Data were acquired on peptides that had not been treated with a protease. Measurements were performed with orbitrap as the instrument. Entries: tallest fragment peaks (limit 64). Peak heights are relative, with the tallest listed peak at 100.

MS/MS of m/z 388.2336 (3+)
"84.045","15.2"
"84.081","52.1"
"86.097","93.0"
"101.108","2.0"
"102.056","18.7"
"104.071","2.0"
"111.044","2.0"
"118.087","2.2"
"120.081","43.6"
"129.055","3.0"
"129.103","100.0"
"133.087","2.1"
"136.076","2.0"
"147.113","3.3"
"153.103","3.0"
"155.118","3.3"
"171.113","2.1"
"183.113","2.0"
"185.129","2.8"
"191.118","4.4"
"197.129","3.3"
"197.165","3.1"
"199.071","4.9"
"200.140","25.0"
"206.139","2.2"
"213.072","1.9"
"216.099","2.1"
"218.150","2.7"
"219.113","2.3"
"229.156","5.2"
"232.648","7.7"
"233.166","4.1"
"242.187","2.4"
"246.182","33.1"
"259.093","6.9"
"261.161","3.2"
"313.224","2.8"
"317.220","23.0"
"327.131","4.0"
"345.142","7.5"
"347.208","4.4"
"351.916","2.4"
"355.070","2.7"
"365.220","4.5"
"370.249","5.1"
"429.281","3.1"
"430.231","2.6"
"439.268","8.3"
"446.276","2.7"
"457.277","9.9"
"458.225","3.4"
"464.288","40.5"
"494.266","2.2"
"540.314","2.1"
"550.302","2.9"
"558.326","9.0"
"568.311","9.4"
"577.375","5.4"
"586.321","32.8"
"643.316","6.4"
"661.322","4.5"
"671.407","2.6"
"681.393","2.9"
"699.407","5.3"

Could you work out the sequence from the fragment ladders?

The neutral mass of the precursor (m/z 388.2336, 3+) is 1161.679 Da.

The y ions, taken from the C-terminus, build up from water plus a proton (19.018):
y1 118.087: +99.069 = V
y2 246.182: +128.095 = K
y3 317.220: +71.038 = A
y4 464.288: +147.068 = F
y5 577.375: +113.087 = L/I
What is left from the last y ion to MH+: 585.31 = a gap that this step does not resolve

b-ion series, N-terminus onward, starting at 1.007 (a proton):
b2 242.187: +241.180 = possibly K + L/I (order not shown)
b3 313.224: +71.037 = A
b4 370.249: +57.025 = G
b5 457.277: +87.028 = S
b6 586.321: +129.044 = E
b7 699.407: +113.086 = L/I

What the steps support is {241.180}AGSELFAKV; they leave the rest open. L stands for leucine or isoleucine, which have the same mass.

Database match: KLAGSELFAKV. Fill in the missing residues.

241.180: KL, 241.179 by calculation
Peptide mass: 1161.676 Da (calculated).

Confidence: 0.99
Peaks accounted for:
immonium L/I	86.097
immonium K-NH3	84.081
immonium F	120.081
y4+	464.288
y2+	246.182
b6+	586.321
internal AK	200.140
y3+	317.220
immonium E	102.056
immonium E-H2O	84.045
b5+	457.277
b6-H2O+	568.311
a6+	558.326
b5-H2O+	439.268
y4++	232.648
internal AGSE	345.142
y5+	577.375
b7+	699.407
y2-NH3+	229.156
b4+	370.249
internal FAK	347.208
internal FA-CO	191.118
internal LF-CO	233.166
internal LF	261.161
a5+	429.281
b7-H2O+	681.393
b3+	313.224
internal LA	185.129
y4-H2O+	446.276
a7+	671.407
b2+	242.187
internal FA	219.113
y1+	118.087
internal AGS	216.099
a1+	101.108